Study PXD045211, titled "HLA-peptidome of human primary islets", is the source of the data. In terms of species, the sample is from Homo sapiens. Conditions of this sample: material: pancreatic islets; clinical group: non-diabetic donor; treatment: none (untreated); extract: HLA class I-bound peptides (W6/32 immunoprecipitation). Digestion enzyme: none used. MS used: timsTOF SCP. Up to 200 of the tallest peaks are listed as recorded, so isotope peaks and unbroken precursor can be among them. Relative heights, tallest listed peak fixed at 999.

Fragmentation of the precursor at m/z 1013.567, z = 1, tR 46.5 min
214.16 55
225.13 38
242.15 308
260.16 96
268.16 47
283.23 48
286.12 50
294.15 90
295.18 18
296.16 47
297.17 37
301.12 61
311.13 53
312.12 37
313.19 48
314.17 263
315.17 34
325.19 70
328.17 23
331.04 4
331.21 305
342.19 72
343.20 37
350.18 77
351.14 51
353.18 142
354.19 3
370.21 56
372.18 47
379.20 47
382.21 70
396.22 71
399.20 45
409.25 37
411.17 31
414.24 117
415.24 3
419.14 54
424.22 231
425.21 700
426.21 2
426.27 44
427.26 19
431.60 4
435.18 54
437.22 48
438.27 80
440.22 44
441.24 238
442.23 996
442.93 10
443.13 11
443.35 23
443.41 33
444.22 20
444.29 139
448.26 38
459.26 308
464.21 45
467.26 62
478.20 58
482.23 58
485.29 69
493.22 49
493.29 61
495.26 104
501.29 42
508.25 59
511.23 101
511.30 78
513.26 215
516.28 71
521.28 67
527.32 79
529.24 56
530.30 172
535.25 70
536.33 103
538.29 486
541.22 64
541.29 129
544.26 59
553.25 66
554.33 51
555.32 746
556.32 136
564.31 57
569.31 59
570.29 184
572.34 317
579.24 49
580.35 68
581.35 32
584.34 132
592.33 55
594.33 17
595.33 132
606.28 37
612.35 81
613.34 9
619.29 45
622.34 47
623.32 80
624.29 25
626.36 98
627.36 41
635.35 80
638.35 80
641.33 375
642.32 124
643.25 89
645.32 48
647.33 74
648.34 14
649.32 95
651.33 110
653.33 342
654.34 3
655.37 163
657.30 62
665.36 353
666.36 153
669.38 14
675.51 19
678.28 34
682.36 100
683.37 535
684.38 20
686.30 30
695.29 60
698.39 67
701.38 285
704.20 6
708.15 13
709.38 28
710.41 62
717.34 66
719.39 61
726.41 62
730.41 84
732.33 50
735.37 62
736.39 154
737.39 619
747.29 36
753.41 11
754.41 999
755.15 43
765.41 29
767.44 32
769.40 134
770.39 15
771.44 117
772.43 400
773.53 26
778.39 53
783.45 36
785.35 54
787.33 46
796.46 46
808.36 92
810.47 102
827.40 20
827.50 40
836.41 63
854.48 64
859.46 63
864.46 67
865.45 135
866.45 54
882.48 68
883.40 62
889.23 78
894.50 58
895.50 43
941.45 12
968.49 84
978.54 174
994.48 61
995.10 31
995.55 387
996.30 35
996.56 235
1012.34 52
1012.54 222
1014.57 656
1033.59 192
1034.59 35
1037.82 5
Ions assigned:
754.41 → b_7
442.23 → b_4
555.32 → b_5
425.21 → b_4-NH3
737.39 → b_7-NH3
683.37 → b_6
538.29 → b_5-NH3
772.43 → y_7
995.55 → precursor-H2O
665.36 → b_6-H2O
572.34 → y_5
242.15 → b_2
459.26 → y_4
331.21 → y_3
701.38 → y_6
314.17 → internal IAE
441.24 → y_4-H2O
996.56 → precursor-H2O M+1
424.22 → b_4-H2O
736.39 → b_7-H2O
666.36 → b_6-H2O M+1
556.32 → b_5 M+1
865.45 → b_8-NH3
414.24 → a_4
260.16 → y_2
527.32 → a_5
882.48 → b_8
864.46 → b_8-H2O
854.48 → a_8
726.41 → a_7
214.16 → a_2
866.45 → b_8-NH3 M+1
313.19 → b_3
296.16 → internal IAE-H2O
315.17 → internal IAE M+1
328.17 → internal QAQ
684.38 → b_6 M+1
427.26 → internal IAEL
415.24 → a_4 M+1
426.21 → b_4-NH3 M+1
Proposed sequence: QIAELQAQI (confidence 0.99)
Modified residues: none | Cleavages seen: 7 of 8 | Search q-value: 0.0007